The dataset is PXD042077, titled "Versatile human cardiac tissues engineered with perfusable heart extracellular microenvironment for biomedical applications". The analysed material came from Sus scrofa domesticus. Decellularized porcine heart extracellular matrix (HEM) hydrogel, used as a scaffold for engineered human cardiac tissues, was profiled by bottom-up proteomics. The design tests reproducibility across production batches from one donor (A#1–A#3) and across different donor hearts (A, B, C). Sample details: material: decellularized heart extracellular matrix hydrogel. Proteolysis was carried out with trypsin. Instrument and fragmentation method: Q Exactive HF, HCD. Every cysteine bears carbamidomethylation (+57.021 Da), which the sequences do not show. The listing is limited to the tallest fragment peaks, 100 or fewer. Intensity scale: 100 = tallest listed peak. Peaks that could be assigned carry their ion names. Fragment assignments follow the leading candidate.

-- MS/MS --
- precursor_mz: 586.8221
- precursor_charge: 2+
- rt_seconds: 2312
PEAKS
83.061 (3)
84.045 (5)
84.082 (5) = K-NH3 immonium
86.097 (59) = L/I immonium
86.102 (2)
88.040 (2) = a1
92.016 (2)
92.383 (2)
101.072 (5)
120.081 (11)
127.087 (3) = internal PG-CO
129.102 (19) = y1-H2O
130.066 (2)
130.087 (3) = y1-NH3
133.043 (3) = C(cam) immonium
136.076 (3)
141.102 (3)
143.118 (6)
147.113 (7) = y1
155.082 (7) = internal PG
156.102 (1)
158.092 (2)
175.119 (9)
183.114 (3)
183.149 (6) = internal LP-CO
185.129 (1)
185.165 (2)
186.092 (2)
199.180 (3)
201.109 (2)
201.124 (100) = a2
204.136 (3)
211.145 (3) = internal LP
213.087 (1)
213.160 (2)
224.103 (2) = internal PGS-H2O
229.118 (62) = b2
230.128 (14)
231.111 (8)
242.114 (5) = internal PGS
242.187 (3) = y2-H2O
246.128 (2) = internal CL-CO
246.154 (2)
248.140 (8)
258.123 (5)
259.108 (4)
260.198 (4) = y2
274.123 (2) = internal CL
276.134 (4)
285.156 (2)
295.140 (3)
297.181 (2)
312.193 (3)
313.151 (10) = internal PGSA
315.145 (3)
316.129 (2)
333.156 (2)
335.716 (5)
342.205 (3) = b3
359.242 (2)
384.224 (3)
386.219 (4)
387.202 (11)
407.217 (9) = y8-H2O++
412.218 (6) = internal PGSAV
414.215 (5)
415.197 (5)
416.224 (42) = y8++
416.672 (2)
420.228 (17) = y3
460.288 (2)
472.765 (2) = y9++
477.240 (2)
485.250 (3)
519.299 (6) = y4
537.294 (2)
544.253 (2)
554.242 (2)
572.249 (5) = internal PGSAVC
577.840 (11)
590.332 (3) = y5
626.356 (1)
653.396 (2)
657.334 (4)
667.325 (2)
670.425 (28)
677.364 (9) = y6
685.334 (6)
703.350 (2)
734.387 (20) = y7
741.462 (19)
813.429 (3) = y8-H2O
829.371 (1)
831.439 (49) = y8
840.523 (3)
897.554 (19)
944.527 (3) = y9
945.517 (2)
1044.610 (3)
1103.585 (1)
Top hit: DILPGSAVCLK
How sure: 0.99
Modified residues: only the fixed ones
Molecular formula: C51H89N13O16S
Observed mass: 1171.630 Da
Residues the ladder does not order: D1-I2
Apparently also in the isolation window: QFGVAPLTIAR (2+), giving y1 175.119, y2 246.154, b2 276.134, b3 333.156, y3 359.242, y4 460.288, y6 670.425, y7 741.462, y9 897.554